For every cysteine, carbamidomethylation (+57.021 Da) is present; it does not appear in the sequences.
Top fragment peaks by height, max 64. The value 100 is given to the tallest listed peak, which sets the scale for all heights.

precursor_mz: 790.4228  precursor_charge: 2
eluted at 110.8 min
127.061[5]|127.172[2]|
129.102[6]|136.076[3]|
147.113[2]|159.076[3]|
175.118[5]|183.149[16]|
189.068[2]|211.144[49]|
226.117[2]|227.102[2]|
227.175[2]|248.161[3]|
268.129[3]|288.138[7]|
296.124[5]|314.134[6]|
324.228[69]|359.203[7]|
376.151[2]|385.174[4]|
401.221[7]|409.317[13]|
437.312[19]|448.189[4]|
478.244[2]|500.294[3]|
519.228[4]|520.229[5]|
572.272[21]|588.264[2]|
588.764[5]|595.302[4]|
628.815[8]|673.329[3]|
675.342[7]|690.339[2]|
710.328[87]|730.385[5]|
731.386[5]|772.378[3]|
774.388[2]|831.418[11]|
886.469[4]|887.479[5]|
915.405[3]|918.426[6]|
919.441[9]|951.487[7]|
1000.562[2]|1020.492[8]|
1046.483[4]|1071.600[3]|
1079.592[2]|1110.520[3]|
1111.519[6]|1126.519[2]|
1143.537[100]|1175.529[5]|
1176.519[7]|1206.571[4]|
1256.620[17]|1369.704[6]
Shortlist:
  PLILPQSGTGQEPSR (confidence 99%)
Modified residues: none
Chemical formula: C68H114N20O23
Share of listed intensity explained: 58%
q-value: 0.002
Observed mass: 1578.831 Da
Peptide ends: one end was not made by the enzyme
Order not fixed by the main ion series: P1-L2, S7-T9, G10-E12, P13-S14
What each peak is:
y1	175.118
y3	359.203
y6	673.329
y9	918.426
y10	1046.483
y11	1143.537
y11(2+)	572.272
y12	1256.620
y12(2+)	628.815
y13	1369.704
b2	211.144
b3	324.228
b4	437.312
y11-NH3	1126.519
a2	183.149
a4	409.317
internal GT	159.076
internal PQ	226.117
internal EP	227.102
internal LI	227.175
internal EPS-H2O	296.124
internal EPS	314.134

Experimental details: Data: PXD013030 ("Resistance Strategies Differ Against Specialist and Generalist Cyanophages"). Experimental condition: organism: Synechococcus; treatment: uninfected. Proteins were subjected to digestion with trypsin. How were the spectra acquired? On Q Exactive, using HCD.